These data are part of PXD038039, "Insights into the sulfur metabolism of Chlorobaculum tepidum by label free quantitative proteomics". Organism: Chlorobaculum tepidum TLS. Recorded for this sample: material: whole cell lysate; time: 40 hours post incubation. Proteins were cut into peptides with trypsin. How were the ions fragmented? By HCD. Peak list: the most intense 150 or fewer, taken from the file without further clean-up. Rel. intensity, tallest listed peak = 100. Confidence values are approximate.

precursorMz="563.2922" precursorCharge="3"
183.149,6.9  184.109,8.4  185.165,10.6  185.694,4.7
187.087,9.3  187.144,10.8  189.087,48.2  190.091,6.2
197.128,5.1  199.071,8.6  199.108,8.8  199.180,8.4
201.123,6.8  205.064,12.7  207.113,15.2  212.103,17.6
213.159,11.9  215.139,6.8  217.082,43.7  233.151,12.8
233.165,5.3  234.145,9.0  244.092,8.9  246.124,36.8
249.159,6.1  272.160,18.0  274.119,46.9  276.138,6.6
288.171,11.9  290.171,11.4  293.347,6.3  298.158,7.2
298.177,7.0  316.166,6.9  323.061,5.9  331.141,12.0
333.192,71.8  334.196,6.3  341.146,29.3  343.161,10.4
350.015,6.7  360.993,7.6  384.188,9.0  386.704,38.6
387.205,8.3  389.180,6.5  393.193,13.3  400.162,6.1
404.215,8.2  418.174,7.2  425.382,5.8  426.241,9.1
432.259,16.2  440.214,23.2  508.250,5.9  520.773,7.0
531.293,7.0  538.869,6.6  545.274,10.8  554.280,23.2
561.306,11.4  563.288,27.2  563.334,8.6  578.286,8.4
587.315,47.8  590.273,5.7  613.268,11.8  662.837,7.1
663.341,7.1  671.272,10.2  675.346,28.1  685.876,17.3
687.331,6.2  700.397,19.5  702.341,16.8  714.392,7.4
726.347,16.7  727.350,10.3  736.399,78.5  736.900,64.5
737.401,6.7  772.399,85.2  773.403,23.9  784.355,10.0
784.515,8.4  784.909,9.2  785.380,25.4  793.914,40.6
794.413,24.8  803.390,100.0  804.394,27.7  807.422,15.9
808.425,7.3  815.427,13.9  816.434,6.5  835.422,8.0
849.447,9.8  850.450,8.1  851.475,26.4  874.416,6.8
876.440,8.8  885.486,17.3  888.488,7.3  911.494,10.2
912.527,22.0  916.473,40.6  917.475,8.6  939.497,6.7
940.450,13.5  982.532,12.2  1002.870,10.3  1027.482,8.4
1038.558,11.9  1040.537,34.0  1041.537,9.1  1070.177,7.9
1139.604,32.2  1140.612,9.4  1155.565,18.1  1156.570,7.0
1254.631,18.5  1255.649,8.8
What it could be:
1. TDTTRLDLPNEVWK | 0.99
Monoisotopic mass: 1686.8577 Da; Precursor error: -1.7 ppm; Share of listed intensity explained: 48%; Bonds covered: 9 of 13; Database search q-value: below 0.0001; Protein match: peptide-methionine (R)-S-oxide reductase (CT0103, Q8KG65); Organism: Chlorobaculum tepidum; Observed mass: 1686.855 Da; Residues whose order the peaks leave open: T4-D7, W13-K14
Annotated peaks:
mz,ion
184.109,PN-CO internal
189.087,a2
190.091,a2 13C
199.071,b2-H2O
212.103,PN internal
217.082,b2
244.092,NE internal
316.166,y2-NH3
333.192,y2
334.196,y2 13C
341.146,PNE internal
343.161,NEV internal
386.704,y6^2
387.205,y6^2 13C
393.193,b7-H2O^2
432.259,y3
440.214,DLPN internal
561.306,y4
675.346,y5
685.876,y11^2
736.399,y12^2
736.900,y12^2 13C
737.401,y12^2 13C2
772.399,y6
773.403,y6 13C
784.909,y13-H2O^2
785.380,b7-H2O
793.914,y13^2
794.413,y13^2 13C
803.390,b7
804.394,b7 13C
885.486,y7
916.473,b8
917.475,b8 13C